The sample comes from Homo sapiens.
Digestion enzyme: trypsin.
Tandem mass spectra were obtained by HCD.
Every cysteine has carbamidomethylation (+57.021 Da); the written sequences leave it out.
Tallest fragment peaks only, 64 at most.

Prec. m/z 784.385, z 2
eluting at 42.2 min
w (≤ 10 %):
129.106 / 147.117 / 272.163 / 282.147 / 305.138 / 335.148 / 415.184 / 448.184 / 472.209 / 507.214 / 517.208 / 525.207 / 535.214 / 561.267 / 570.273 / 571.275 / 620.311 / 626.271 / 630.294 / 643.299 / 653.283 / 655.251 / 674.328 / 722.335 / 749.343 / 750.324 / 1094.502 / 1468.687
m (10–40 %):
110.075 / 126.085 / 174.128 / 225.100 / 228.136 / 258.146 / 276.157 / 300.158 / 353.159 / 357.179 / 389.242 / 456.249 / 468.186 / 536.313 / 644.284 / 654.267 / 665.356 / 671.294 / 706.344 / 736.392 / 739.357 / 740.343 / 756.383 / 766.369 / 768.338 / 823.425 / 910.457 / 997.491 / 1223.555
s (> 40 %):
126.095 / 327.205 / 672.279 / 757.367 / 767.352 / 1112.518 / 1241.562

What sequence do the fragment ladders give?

With a charge of 2+, the precursor at m/z 784.385 amounts to 1566.755 Da as a neutral molecule.

y series from the C-terminal end, starting value H2O + H+ (19.018):
y2 276.157: +257.139 = maybe E + K, or R + T; order not shown
y3 389.242: +113.085 = L/I
y4 536.313: +147.071 = F
y5 665.356: +129.043 = E
y6 736.392: +71.036 = A
y7 823.425: +87.033 = S
y8 910.457: +87.032 = S
y9 997.491: +87.034 = S
y10 1112.518: +115.027 = D
y11 1241.562: +129.044 = E
Intact peptide (MH+) less the final y ion: 326.20 = an unread stretch

b series from the N-terminal end, starting value H+ (1.007):
b ion 327.205: +326.198 = an unread stretch
b ion 456.249: +129.044 = E
b ion 571.275: +115.026 = D

Putting the steps together: (326.198 Da)EDSSSAEFL(257.139 Da). This is not a full sequence. L stands for leucine or isoleucine, which have the same mass.

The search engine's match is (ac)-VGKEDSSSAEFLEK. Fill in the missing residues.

(ac)-VGK weighs 326.195, for the gap of 326.198.
EK weighs 257.138, for the gap of 257.139.
Its calculated mass is 1566.741 Da, and the precursor gives 1566.755.

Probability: 0.85
Next best: VGK(ac)EDSSSAEFLEK (confidence 0.15)
Fragment annotation for the first candidate: 258.146 [y2-H2O+] | 276.157 [y2+] | 327.205 [b3+] | 389.242 [y3+] | 456.249 [b4+] | 536.313 [y4+] | 571.275 [b5+] | 665.356 [y5+] | 736.392 [y6+] | 823.425 [y7+] | 910.457 [y8+] | 997.491 [y9+] | 1094.502 [y10-H2O+] | 1112.518 [y10+] | 1223.555 [y11-H2O+] | 1241.562 [y11+]